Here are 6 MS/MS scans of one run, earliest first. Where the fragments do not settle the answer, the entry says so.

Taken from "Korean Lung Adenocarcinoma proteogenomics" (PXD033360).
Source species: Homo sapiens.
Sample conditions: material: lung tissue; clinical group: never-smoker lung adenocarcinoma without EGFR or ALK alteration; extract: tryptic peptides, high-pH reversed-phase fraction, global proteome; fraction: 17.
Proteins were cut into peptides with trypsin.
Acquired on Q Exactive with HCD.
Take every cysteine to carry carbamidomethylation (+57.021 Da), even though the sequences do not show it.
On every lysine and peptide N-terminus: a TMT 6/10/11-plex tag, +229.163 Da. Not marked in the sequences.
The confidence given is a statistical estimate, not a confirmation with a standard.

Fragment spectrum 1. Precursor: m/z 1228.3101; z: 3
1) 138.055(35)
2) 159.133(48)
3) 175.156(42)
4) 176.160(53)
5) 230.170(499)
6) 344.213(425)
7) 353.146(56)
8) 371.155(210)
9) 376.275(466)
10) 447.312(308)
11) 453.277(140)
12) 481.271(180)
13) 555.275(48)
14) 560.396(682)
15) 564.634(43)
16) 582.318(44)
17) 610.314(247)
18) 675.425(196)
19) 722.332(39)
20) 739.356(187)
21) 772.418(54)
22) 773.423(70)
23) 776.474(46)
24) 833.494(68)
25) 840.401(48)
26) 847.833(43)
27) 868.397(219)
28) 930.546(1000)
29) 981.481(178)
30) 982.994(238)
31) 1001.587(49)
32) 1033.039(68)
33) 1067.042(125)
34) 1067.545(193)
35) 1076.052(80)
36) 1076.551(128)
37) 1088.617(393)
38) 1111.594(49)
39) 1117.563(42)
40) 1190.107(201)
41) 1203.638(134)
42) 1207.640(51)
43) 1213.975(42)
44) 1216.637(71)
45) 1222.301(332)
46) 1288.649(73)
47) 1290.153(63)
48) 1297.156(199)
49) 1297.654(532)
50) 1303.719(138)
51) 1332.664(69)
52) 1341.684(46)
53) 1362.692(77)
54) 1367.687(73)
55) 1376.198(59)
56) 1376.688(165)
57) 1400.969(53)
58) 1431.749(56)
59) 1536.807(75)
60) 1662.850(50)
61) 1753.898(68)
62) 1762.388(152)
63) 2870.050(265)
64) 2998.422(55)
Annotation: y1 (376.275), y2 (447.312), y3 (560.396), y4 (675.425), y5 (776.474), y6 (833.494), y7 (930.546), y8 (1001.587), y9 (1088.617), y10 (1203.638), y12 (1431.749), b1 (344.213), b2 (481.271), b3 (610.314), b4 (739.356), b5 (868.397), b6 (981.481), b16^2+ (982.994), b18^2+ (1076.052), b20^2+ (1190.107), b22^2+ (1297.156), b24^2+ (1376.198), b4-17 (722.332), b18-18^2+ (1067.042), b18-17^2+ (1067.545), b22-17^2+ (1288.649), b24-17^2+ (1367.687), a2 (453.277), a3 (582.318), a5 (840.401), int. DSAP (371.155), int. PGTDLA (555.275), cleaved tag (230.170), b18^2+ M+1 (1076.551), b22^2+ M+1 (1297.654), b24^2+ M+1 (1376.688)
Best match: NHEEEISTLRGQVGGQVSVEVDSAPGTDLAK via the M+2 peak
ID confidence: very high
Modifications: only the fixed ones | Formula: C150[13C]8H260N42[15N]2O56 | Species: Homo sapiens | Measured neutral mass: 3681.908 Da (M+2 peak)

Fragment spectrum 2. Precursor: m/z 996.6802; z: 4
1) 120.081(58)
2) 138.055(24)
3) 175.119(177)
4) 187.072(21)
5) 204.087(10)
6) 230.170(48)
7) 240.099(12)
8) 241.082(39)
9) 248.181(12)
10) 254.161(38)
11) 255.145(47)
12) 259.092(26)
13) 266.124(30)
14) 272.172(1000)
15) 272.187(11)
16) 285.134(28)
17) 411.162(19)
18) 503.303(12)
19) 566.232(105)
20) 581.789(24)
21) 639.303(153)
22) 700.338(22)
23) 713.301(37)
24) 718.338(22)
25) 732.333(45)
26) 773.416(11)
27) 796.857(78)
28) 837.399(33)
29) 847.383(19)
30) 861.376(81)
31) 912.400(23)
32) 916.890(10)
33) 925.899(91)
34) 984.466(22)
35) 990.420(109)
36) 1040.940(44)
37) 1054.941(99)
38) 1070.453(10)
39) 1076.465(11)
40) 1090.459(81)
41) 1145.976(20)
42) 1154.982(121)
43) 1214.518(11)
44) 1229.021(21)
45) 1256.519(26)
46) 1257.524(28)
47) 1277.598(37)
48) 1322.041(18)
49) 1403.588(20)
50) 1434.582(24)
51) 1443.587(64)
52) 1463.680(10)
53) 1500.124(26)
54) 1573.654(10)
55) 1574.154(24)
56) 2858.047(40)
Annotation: y1 (175.119), y2 (272.172), y6 (700.338), y7 (837.399), y8 (984.466), b3 (503.303), b8^2+ (581.789), b9 (1277.598), b9^2+ (639.303), b11^2+ (732.333), b12^2+ (796.857), b13^2+ (861.376), b14^2+ (925.899), b15^2+ (990.420), b16^2+ (1054.941), b17^2+ (1090.459), b18^2+ (1154.982), b23^2+ (1443.587), b24^2+ (1500.124), b25^2+ (1573.654), y2-18 (254.161), y2-17 (255.145), b5-17 (773.416), b14-18^2+ (916.890), b18-18^2+ (1145.976), b23-18^2+ (1434.582), int. GE (187.072), int. EE-18 (241.082), int. EE (259.092), int. HQ (266.124), int. FH (285.134), imm F (120.081), cleaved tag (230.170), b25^2+ M+1 (1574.154)
Best match: SSVMRENEN(deam)GEEEEEEAEFGEEDLFHQQGDPR via the M+1 peak
ID confidence: high
Modifications: deamidation on N9 | Formula: C161[13C]4H245N44[15N]O68S | Species: Homo sapiens | Measured neutral mass: 3982.692 Da (M+1 peak)

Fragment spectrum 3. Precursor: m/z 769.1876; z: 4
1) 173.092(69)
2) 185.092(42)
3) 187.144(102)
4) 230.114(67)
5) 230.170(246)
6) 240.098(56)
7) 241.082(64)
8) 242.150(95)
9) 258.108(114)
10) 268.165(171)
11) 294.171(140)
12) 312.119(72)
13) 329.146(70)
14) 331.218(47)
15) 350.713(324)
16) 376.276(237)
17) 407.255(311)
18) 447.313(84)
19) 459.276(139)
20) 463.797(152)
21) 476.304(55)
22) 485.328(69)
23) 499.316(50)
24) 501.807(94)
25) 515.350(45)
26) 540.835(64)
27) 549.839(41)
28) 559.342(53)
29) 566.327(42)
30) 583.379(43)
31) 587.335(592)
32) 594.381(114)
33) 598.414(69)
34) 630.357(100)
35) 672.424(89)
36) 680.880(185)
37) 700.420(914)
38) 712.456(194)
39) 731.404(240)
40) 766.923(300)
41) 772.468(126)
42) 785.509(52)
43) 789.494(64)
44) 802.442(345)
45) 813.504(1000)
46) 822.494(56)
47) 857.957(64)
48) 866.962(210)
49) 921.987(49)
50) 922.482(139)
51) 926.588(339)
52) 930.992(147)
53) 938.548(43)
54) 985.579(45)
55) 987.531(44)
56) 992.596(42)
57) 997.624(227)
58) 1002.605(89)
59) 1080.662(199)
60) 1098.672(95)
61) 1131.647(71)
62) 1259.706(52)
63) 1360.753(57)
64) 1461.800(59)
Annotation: y1 (376.276), y4 (789.494), y6 (1002.605), y6^2+ (501.807), y7 (1131.647), y7^2+ (566.327), y8 (1259.706), y8^2+ (630.357), y9 (1360.753), y9^2+ (680.880), y10 (1461.800), y10^2+ (731.404), y11^2+ (766.923), y12^2+ (802.442), y13^2+ (866.962), y14^2+ (930.992), y15^2+ (987.531), b1 (331.218), b2 (459.276), b3 (587.335), b4 (700.420), b5 (813.504), b6 (926.588), b7 (997.624), b8 (1098.672), y2-17 (515.350), y4-17 (772.468), y6-17 (985.579), y13-18^2+ (857.957), y14-18^2+ (921.987), y14-17^2+ (922.482), b8-18 (1080.662), a3 (559.342), a4 (672.424), a5 (785.509), int. AT (173.092), int. TQ (230.114), int. QE-18 (240.098), int. QL (242.150), int. QE (258.108), int. QEA (329.146), cleaved tag (230.170)
Best match: TQQLLLATLQEAATTQENVAWRK via the M+2 peak
ID confidence: very high
Modifications: only the fixed ones | Formula: C130[13C]8H229N35[15N]2O41 | Species: Homo sapiens | Measured neutral mass: 3072.721 Da (M+2 peak)

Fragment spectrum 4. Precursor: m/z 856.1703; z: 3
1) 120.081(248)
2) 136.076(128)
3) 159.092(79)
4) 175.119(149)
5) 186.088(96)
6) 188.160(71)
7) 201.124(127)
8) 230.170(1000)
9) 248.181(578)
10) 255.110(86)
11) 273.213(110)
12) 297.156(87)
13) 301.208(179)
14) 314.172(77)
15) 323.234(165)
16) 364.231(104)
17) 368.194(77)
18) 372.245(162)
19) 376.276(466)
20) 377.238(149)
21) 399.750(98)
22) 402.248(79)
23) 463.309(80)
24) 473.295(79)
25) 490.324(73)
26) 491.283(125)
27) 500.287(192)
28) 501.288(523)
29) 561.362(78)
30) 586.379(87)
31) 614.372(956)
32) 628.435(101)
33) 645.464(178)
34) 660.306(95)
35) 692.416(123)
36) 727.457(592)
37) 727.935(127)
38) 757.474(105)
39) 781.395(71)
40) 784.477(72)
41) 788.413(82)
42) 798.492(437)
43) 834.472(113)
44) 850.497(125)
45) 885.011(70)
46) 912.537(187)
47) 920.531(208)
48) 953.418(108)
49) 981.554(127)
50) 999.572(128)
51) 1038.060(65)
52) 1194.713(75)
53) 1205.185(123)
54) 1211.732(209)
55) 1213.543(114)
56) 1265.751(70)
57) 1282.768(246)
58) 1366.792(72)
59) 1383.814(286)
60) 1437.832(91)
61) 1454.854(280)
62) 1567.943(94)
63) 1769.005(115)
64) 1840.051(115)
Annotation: y1 (376.276), y3 (645.464), y3^2+ (323.234), y9 (1211.732), y10 (1282.768), y11 (1383.814), y11^2+ (692.416), y12 (1454.854), y12^2+ (727.935), y13 (1567.943), y13^2+ (784.477), y15 (1769.005), y15^2+ (885.011), y16 (1840.051), y16^2+ (920.531), b1 (301.208), b2 (372.245), b3 (501.288), b4 (614.372), b5 (727.457), b6 (798.492), b7 (912.537), b8 (999.572), y3-17 (628.435), y4-17 (757.474), y9-17 (1194.713), y10-17 (1265.751), y11-17 (1366.792), y12-17 (1437.832), b8-18 (981.554), a1 (273.213), a3 (473.295), a4 (586.379), parent-17^3+ (850.497), int. AN (186.088), int. SL (201.124), int. AEL (314.172), cleaved tag (230.170)
Best match: AAELIANSLATAGD(-h2o)GLIELRK
ID confidence: moderate
Other possibilities: AAELIANSLATAGDGLIE(-h2o)LRK, very low
Species: Homo sapiens | Measured neutral mass: 2565.489 Da

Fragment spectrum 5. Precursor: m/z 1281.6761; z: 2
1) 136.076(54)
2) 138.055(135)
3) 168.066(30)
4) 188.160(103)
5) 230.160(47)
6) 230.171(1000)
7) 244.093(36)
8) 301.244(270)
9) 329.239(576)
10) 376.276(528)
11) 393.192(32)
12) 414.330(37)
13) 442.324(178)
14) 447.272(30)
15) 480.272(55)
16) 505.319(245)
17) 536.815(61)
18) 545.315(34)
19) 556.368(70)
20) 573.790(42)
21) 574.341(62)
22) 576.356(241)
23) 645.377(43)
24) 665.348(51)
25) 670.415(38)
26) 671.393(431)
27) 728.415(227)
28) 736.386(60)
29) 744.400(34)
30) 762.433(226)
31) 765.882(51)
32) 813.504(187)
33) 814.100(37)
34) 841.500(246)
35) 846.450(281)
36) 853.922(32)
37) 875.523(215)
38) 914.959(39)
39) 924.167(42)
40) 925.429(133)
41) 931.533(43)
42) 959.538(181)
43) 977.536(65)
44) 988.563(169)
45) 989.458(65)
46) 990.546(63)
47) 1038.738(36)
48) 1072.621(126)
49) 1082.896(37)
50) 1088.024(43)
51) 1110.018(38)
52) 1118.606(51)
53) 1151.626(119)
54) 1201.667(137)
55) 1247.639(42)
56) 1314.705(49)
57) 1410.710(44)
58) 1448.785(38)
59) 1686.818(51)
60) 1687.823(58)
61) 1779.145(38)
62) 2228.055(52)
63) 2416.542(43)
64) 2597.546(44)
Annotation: y1 (376.276), y2 (505.319), y3 (576.356), y4 (762.433), y5 (875.523), y6 (990.546), y7 (1118.606), y8 (1247.639), y9 (1410.710), b1 (329.239), b2 (442.324), b3 (556.368), b4 (671.393), b5 (728.415), b6 (841.500), b7 (988.563), b8 (1151.626), b9 (1314.705), b12 (1686.818), a1 (301.244), a2 (414.330), a6 (813.504), int. QD (244.093), imm Y (136.076), cleaved tag (230.171), b12 M+1 (1687.823)
Best match: VINDGLFYYEQDLWAEK via the M+1 peak
ID confidence: very high
Modifications: only the fixed ones | Formula: C115[13C]8H179N23[15N]2O34 | Species: Homo sapiens | Measured neutral mass: 2561.338 Da (M+1 peak)

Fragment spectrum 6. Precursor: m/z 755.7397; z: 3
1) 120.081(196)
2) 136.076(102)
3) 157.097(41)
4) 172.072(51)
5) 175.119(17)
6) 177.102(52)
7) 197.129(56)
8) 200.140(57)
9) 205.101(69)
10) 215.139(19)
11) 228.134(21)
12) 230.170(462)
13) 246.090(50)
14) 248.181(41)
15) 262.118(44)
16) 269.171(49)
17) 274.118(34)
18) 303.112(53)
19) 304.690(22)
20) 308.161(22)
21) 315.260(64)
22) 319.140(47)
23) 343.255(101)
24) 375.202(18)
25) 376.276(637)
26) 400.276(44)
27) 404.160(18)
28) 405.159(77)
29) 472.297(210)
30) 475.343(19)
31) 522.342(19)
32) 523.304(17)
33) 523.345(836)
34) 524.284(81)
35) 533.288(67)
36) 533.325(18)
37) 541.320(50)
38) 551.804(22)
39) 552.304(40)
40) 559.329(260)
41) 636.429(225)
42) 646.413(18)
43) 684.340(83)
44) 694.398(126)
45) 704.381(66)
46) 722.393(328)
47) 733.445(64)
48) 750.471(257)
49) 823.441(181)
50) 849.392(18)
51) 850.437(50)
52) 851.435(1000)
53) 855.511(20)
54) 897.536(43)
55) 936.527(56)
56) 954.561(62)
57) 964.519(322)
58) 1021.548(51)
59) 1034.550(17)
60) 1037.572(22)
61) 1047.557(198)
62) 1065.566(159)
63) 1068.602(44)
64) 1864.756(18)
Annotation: y1 (376.276), y2 (523.345), y3 (636.429), y4 (750.471), y5 (897.536), y6 (954.561), y7 (1068.602), b1 (343.255), b2 (472.297), b3 (559.329), b4 (722.393), b5 (851.435), b6 (964.519), b7 (1065.566), y4-17 (733.445), b3-18 (541.320), b4-18 (704.381), b7-18 (1047.557), a1 (315.260), a4 (694.398), a5 (823.441), a6 (936.527), a7 (1037.572), int. NG (172.072), int. IT-18 (197.129), int. NL-28 (200.140), int. IT (215.139), int. NL (228.134), int. MN (246.090), int. FN (262.118), int. MNG (303.112), int. NGF (319.140), int. FNL (375.202), int. TMNG (404.160), imm F (120.081), imm Y (136.076), cleaved tag (230.170)
Best match: LESYEITMNGFNLFK via the M+1 peak
ID confidence: very high
Modifications: only the fixed ones | Formula: C99[13C]8H164N20[15N]2O29S | Species: Homo sapiens | Measured neutral mass: 2264.197 Da (M+1 peak)